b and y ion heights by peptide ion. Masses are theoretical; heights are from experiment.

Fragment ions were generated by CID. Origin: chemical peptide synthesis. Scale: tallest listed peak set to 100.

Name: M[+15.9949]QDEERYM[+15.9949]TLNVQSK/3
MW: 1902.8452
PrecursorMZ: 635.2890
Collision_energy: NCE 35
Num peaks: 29
234.145 4 y2
276.101 8 b2
344.703 2 y6^2
362.203 2 y3
391.128 4 b3
403.161 2 b6^2
461.272 5 y4
468.745 1 y8^2
484.693 2 b7^2
520.171 6 b4
550.276 4 y9^2
558.210 10 b8^2
575.315 16 y5
608.734 15 b9^2
628.327 9 y10^2
649.213 1 b5
665.276 2 b10^2
688.399 9 y6
692.848 24 y11^2
722.298 5 b11^2
757.369 33 y12^2
771.832 3 b12^2
789.446 16 y7
814.883 100 y13^2
835.861 1 b13^2
878.912 12 y14^2
936.482 3 y8
968.378 3 b7
1099.545 1 y9

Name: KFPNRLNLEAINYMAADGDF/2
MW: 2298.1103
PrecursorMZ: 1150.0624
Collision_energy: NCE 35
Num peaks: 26
453.162 1 y4
524.199 4 y5
592.333 1 b10^2
595.236 10 y6
643.367 3 b5
648.875 2 b11^2
705.896 5 b12^2
726.276 8 y7
756.452 4 b6
787.428 6 b13^2
852.948 11 b14^2
870.494 9 b7
888.467 17 b15^2
889.340 8 y8
906.933 2 y16^2
923.985 17 b16^2
963.954 2 y17^2
981.499 100 b17^2
983.578 16 b8
1003.383 17 y9
1010.009 6 b18^2
1012.481 25 y18^2
1067.523 80 b19^2
1086.015 5 y19^2
1112.621 26 b9
1116.467 3 y10

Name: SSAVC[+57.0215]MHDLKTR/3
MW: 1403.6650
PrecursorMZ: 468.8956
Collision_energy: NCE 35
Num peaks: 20
175.071 10 b2
246.108 5 b3
259.176 17 y4^2
276.167 3 y2
316.690 6 y5^2
345.177 3 b4
385.219 7 y6^2
387.157 5 b7^2
404.262 4 y3
444.671 2 b8^2
450.740 7 y7^2
517.346 4 y4
530.755 45 y8^2
580.289 44 y9^2
615.784 100 b11^2
632.373 4 y5
659.324 20 y11^2
769.432 2 y6
773.307 1 b7
888.334 4 b8

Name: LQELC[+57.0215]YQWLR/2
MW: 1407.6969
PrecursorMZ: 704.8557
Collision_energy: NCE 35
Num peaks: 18
242.150 22 b2
288.203 12 y2
371.193 24 b3
463.221 2 y6^2
474.282 41 y3
484.277 14 b4
584.284 3 y8^2
602.341 25 y4
644.307 11 b5
648.314 13 y9^2
765.404 37 y5
807.371 8 b6
925.435 70 y6
935.429 18 b7
1038.519 51 y7
1121.508 12 b8
1167.562 100 y8
1234.593 15 b9

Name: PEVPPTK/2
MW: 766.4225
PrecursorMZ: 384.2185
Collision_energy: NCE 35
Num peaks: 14
147.113 12 y1
221.637 2 y4^2
227.103 81 b2
248.160 5 y2
271.171 2 y5^2
326.171 48 b3
335.692 31 y6^2
345.213 9 y3
423.224 4 b4
442.266 92 y4
520.277 3 b5
541.334 100 y5
621.324 15 b6
670.377 33 y6

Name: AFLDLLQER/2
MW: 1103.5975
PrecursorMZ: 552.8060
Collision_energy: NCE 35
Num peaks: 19
175.119 17 y1
219.113 41 b2
273.156 4 y4^2
304.162 26 y2
329.698 12 y5^2
332.197 24 b3
387.211 6 y6^2
432.220 80 y3
443.753 54 y7^2
447.224 38 b4
517.287 20 y8^2
545.304 55 y4
560.308 24 b5
658.388 35 y5
673.392 69 b6
773.415 100 y6
801.451 27 b7
886.499 88 y7
930.493 15 b8

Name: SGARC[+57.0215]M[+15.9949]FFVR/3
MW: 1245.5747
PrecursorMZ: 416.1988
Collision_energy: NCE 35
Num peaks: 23
145.061 13 b2
175.119 7 y1
186.603 6 b4^2
216.098 10 b3
266.618 4 b5^2
274.187 21 y2
284.666 7 y4^2
340.136 20 b6^2
358.183 7 y5^2
372.199 9 b4
421.256 46 y3
438.199 11 y6^2
487.205 11 b8^2
516.249 49 y7^2
532.230 6 b5
536.739 3 b9^2
551.768 100 y8^2
568.324 40 y4
580.279 96 y9^2
679.265 6 b6
715.360 3 y5
826.333 1 b7
875.390 3 y6

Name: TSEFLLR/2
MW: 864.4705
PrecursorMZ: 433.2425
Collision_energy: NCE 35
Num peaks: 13
175.119 9 y1
189.087 28 b2
288.203 17 y2
318.130 8 b3
339.203 3 y5^2
382.719 3 y6^2
401.287 20 y3
465.198 7 b4
548.355 53 y4
578.282 6 b5
677.398 100 y5
691.366 4 b6
764.430 7 y6

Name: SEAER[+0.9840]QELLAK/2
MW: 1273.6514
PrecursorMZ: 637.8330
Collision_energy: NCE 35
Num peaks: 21
217.082 18 b2
218.150 23 y2
288.119 11 b3
331.234 35 y3
417.162 18 b4
429.756 4 y7^2
444.318 25 y4
494.277 7 y8^2
529.796 100 y9^2
573.361 25 y5
574.247 13 b5
594.317 2 y10^2
701.419 56 y6
702.305 17 b6
831.348 10 b7
858.504 33 y7
944.432 17 b8
987.547 22 y8
1057.516 32 b9
1058.584 41 y9
1128.553 32 b10

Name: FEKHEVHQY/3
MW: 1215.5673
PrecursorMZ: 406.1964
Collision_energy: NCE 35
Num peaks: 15
182.081 11 y1
271.640 9 b4^2
277.118 9 b2
310.140 9 y2
336.161 11 b5^2
385.695 12 b6^2
447.199 3 y3
454.225 100 b7^2
470.735 15 y7^2
518.254 45 b8^2
535.257 12 y8^2
542.272 2 b4
546.267 4 y4
675.310 6 y5
812.369 2 y6

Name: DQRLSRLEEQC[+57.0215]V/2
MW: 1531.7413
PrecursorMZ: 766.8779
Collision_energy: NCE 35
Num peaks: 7
499.773 2 b8^2
564.294 3 b9^2
628.323 1 b10^2
645.335 2 y10^2
664.261 1 y5
709.364 100 y11^2
1133.562 2 y9

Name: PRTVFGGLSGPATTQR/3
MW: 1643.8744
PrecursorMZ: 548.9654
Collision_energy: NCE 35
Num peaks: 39
175.119 4 y1
227.642 2 b4^2
254.161 1 b2
288.659 1 y5^2
303.178 9 y2
329.687 1 b6^2
337.185 99 y6^2
355.209 1 b3
358.198 4 b7^2
365.696 34 y7^2
404.225 23 y3
409.212 40 y8^2
414.740 24 b8^2
454.277 7 b4
458.256 54 b9^2
465.754 9 y9^2
486.767 51 b10^2
494.265 4 y10^2
505.273 37 y4
522.775 12 y11^2
535.293 9 b11^2
570.812 21 b12^2
576.310 14 y5
596.309 4 y12^2
601.346 6 b5
621.336 10 b13^2
645.844 3 y13^2
658.367 4 b6
671.859 9 b14^2
673.363 100 y6
696.367 11 y14^2
715.389 21 b7
730.384 59 y7
735.889 5 b15^2
774.418 4 y15^2
817.416 41 y8
828.473 41 b8
915.505 20 b9
972.526 28 b10

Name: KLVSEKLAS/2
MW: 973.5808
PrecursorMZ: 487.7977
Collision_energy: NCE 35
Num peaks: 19
177.087 7 y2
209.637 9 y4^2
242.186 13 b2
274.158 1 y5^2
290.171 1 y3
341.255 21 b3
399.758 15 b7^2
418.266 7 y4
423.750 3 y8^2
428.287 4 b4
435.276 100 b8^2
547.309 6 y5
557.329 22 b5
634.341 37 y6
685.424 22 b6
733.409 70 y7
798.508 18 b7
846.493 52 y8
869.545 13 b8